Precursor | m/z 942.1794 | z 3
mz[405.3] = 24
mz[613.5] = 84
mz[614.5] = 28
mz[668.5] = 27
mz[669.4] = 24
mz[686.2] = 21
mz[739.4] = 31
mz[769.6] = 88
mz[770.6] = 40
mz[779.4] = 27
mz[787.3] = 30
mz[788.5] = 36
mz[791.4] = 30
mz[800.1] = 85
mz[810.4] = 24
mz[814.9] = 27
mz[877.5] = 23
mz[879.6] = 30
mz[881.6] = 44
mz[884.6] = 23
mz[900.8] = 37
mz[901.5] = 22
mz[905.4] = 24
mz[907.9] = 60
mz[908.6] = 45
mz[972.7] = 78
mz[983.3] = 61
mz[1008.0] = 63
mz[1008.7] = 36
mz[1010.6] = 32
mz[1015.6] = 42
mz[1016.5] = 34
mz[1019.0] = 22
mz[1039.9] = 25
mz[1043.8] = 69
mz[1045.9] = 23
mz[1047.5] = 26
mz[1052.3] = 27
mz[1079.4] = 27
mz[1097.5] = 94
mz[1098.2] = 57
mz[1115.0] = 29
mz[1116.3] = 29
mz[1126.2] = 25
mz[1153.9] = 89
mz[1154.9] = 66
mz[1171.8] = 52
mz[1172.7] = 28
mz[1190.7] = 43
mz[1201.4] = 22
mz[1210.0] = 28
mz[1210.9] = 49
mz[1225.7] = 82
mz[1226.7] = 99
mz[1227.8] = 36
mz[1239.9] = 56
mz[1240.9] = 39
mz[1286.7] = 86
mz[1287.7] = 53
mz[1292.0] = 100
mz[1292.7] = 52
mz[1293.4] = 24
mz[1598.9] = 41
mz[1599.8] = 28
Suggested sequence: LQYLIDLGRVDPSQ(+0.98)PIDLTQLVNGR
Match probability: 0.35
Lower-ranked matches: LQYLIDLGRVDPSQPIDLTQLVN(+0.98)GR (confidence 0.30); LQYLIDLGRVDPSQPIDLTQ(+0.98)LVNGR (confidence 0.15)
Precursor neutral mass: 2823.516 Da
Peak annotations for the leading candidate:
m/z 405.3: b3
m/z 613.5: y11(2+) or b5-H2O
m/z 668.5: y6-H2O
m/z 686.2: y6
m/z 787.3: y7
m/z 791.4: b14-H2O(2+)
m/z 900.8: y8
m/z 905.4: b16(2+)
m/z 983.3: y18(2+)
m/z 1015.6: y9
m/z 1016.5: y9 isotope
m/z 1039.9: y19(2+)
m/z 1097.5: y20(2+)
m/z 1171.8: b10
m/z 1172.7: b10 isotope
m/z 1190.7: b21(2+)
m/z 1210.9: y22(2+)
m/z 1225.7: y11
m/z 1286.7: b11
m/z 1287.7: b11 isotope
m/z 1292.0: y23(2+)

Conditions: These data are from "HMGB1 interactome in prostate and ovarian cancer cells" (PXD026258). Origin (species): Homo sapiens. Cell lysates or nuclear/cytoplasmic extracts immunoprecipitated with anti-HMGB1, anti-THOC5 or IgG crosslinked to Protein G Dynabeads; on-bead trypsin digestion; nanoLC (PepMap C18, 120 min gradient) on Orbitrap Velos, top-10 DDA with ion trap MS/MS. The sample: material: cancer cells. Digestion protease: trypsin. Fragmentation by CID; spectra measured on LTQ Orbitrap Velos. Expect fragment mass errors of up to 0.5 m/z.